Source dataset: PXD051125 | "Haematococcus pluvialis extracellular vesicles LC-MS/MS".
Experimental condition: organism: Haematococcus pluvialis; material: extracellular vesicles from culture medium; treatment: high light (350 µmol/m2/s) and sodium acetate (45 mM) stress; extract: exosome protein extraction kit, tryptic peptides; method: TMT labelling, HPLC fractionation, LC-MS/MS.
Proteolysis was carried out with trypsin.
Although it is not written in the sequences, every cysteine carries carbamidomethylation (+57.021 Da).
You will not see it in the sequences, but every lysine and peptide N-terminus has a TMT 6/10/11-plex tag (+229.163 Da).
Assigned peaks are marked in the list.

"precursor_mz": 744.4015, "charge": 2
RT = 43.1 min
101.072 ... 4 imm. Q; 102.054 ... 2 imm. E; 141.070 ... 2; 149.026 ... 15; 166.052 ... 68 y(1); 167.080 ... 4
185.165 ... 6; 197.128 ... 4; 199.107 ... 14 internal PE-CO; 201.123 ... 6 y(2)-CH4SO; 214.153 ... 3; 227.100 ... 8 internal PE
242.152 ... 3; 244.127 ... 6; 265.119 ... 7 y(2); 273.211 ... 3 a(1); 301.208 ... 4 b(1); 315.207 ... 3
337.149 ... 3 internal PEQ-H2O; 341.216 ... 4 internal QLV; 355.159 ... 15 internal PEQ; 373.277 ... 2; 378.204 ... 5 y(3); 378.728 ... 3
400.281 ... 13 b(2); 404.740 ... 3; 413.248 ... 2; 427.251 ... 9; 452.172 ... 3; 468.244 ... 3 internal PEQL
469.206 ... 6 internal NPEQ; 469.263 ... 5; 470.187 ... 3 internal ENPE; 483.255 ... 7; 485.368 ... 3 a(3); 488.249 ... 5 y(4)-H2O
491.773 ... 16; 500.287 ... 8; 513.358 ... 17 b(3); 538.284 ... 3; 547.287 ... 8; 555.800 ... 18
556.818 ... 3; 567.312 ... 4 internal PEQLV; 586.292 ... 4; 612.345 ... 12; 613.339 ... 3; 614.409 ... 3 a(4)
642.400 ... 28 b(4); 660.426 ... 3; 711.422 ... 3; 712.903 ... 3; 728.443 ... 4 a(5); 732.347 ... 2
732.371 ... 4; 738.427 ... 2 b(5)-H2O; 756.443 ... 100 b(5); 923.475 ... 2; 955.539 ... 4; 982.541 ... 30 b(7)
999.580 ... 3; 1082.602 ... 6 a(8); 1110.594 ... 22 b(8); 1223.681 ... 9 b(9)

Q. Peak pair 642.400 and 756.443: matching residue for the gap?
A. Peak-to-peak difference 114.043; matches asparagine (N), residue mass 114.043.

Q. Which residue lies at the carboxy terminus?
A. M, methionine.

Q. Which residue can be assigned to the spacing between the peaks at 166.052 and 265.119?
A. The observed gap, 99.067, agrees with the residue mass of valine (V), 99.068.

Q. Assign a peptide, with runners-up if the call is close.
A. AVIENPEQLVM[+15.9949]
P(correct): 99%

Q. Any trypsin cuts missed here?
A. No missed cleavages.